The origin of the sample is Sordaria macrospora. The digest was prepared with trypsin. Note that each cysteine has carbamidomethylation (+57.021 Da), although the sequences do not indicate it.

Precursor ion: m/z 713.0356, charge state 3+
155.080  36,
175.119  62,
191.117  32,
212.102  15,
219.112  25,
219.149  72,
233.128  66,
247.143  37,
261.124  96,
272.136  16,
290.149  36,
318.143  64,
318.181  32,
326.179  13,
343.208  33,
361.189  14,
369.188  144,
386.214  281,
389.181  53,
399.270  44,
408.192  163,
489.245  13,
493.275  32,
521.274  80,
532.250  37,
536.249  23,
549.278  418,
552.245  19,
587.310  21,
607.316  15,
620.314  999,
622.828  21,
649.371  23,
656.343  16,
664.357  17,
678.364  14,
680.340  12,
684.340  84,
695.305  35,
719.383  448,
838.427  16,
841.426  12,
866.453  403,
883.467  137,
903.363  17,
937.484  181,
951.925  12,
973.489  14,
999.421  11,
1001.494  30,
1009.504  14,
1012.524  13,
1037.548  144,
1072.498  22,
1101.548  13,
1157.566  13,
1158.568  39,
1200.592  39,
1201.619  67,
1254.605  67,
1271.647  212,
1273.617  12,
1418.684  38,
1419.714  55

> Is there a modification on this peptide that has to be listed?
No modification to report.

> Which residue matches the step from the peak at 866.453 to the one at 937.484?
That is a gap of 71.031, so it matches alanine (A) (residue mass 71.037).

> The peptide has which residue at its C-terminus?
The residue is arginine (R).

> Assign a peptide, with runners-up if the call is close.
AKPYFIYPGYAFVAYPNR 99%

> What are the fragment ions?
ion	m/z
y(5)	620.314
y(6)	719.383
y(4)	549.278
y(7)	866.453
y(3)	386.214
b(11)	1271.647
y(8)	937.484
int PYF	408.192
b(9)	1037.548
y(3)-NH3	369.188
b(7)	883.467
int PY	261.124
int PYFIY	684.340
int PYFI	521.274
int FV-CO	219.149
y(11)	1254.605
int PY-CO	233.128
int YPG	318.143
y(1)	175.119
int PGYA	389.181
b(10)	1200.592
int FV	247.143
y(4)-NH3	532.250
int PG	155.080
int AF-CO	191.117
int AFV	318.181
int AF	219.112
int PGYAF	536.249
y(2)-NH3	272.136
b(5)	607.316
int PN	212.102
b(17)-NH3 2+	973.489
y(10)	1157.566

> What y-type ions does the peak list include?
y1, y3, y4, y5, y6, y7, y8, y10 and y11.

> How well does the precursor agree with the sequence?
Referenced to the computed m/z of 713.0350, the error is +0.8 ppm.

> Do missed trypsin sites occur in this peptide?
None.